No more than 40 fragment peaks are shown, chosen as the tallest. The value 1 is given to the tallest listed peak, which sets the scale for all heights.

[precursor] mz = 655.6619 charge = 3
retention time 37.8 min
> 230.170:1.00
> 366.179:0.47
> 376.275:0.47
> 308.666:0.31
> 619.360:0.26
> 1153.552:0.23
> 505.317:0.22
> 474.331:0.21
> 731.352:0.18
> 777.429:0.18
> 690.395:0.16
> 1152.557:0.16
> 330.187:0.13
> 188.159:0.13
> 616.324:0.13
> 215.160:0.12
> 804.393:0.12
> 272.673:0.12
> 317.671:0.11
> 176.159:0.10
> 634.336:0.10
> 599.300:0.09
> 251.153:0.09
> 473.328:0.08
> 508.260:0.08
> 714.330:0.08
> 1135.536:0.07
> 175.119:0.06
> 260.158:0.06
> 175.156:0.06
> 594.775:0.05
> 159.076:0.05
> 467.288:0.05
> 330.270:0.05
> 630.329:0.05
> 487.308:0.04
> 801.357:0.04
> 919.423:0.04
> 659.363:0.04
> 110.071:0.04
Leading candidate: (+229.16)-RDDN(+0.98)SAANNSANEK(+229.16)
Estimated probability: 99%
Close rivals: none in contention
Modified residues: a TMT 6/10/11-plex tag on the N-terminus, deamidation on N4 and a TMT 6/10/11-plex tag on K14; Molecular formula: C72[13C]8H131N23[15N]2O32; Monoisotopic mass: 1963.9601 Da; Precursor error: +1.9 ppm; Explained intensity: 63%; Bond coverage: 8 of 13; Protein match: Eukaryotic translation initiation factor 4 gamma 2 (EIF4G2, P78344); Location: 58-71; Protein's organism: Homo sapiens; Order not fixed by the main ion series: R1-D2, S5-N9
Interpreted peaks:
> 230.170:1.00 tag ion
> 366.179:0.47 b4++
> 376.275:0.47 y1
> 308.666:0.31 b3++
> 619.360:0.26 y3
> 1153.552:0.23 unknown
> 505.317:0.22 y2
> 474.331:0.21 unknown
> 731.352:0.18 b4
> 777.429:0.18 y5
> 690.395:0.16 y4
> 1152.557:0.16 unknown
> 330.187:0.13 unknown
> 188.159:0.13 unknown
> 616.324:0.13 b3
> 215.160:0.12 unknown
> 804.393:0.12 unknown
> 272.673:0.12 unknown
> 317.671:0.11 unknown
> 176.159:0.10 unknown
> 634.336:0.10 unknown
> 599.300:0.09 b3-NH3
> 251.153:0.09 b2++
> 473.328:0.08 unknown
> 508.260:0.08 unknown
> 714.330:0.08 b4-NH3
> 1135.536:0.07 unknown
> 175.119:0.06 unknown
> 260.158:0.06 unknown
> 175.156:0.06 unknown
> 594.775:0.05 b9++
> 159.076:0.05 int. SA
> 467.288:0.05 unknown
> 330.270:0.05 unknown
> 630.329:0.05 unknown
> 487.308:0.04 y2-H2O
> 801.357:0.04 b5-NH3
> 919.423:0.04 unknown
> 659.363:0.04 unknown
> 110.071:0.04 unknown

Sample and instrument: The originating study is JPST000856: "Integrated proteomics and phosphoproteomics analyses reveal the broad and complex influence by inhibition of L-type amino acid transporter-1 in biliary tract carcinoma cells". The sample was prepared from Homo sapiens. Conditions of this sample: strain: KKU-100; material: biliary tract cancer cells; extract: whole proteome. Digestion: trypsin. These spectra were measured on Q Exactive.